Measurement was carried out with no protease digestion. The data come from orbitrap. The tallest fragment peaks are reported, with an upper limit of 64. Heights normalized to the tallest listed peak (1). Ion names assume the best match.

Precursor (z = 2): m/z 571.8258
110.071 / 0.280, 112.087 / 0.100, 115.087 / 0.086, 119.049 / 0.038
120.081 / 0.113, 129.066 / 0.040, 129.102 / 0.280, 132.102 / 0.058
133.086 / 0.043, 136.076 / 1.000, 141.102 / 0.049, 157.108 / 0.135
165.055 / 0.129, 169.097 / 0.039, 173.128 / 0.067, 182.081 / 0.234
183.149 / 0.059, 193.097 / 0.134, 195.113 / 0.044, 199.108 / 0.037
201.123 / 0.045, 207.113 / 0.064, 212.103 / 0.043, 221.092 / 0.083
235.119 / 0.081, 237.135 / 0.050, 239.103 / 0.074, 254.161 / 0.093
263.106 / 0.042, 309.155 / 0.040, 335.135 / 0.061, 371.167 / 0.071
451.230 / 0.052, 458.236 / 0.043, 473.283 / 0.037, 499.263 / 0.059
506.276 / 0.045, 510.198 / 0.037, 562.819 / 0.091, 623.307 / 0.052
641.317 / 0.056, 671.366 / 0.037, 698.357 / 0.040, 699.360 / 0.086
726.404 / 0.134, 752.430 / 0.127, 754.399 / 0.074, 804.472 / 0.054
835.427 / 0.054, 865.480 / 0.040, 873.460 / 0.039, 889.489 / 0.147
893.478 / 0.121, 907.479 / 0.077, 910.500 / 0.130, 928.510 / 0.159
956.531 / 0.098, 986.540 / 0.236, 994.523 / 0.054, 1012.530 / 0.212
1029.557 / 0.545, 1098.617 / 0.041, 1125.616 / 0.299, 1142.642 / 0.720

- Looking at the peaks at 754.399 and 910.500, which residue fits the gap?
  The peaks are 156.101 apart, matching arginine (R) with residue mass 156.101.

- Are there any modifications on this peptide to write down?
  No, nothing to report.

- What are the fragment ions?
  132.10 y1, 752.43 y6, 889.49 y7, 986.54 y8, 254.16 b2, 641.32 b5, 754.40 b6, 910.50 b7, 506.28 b8++, 237.14 b2-NH3, 623.31 b5-H2O, 893.48 b7-NH3, 994.52 b8-NH3, 726.40 a6, 562.82 precursor-H2O++, 1142.64 precursor, 110.07 Imm-H, 112.09 Imm-R-NH3, 136.08 Imm-Y

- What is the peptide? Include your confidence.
  RPHYSLRTL
Reliability: firm, 99%
Alternative assignments: none close

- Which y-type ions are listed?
  y1, y6, y7 and y8.

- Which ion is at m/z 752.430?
  For m/z 752.430, the assignment is y6: the last 6 residues (YSLRTL), charge 1+.

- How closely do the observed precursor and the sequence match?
  The computed m/z is 571.8251; the error is therefore +1.2 ppm.

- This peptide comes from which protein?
  Midasin (MDN1, Q9NU22), residues 959 to 967.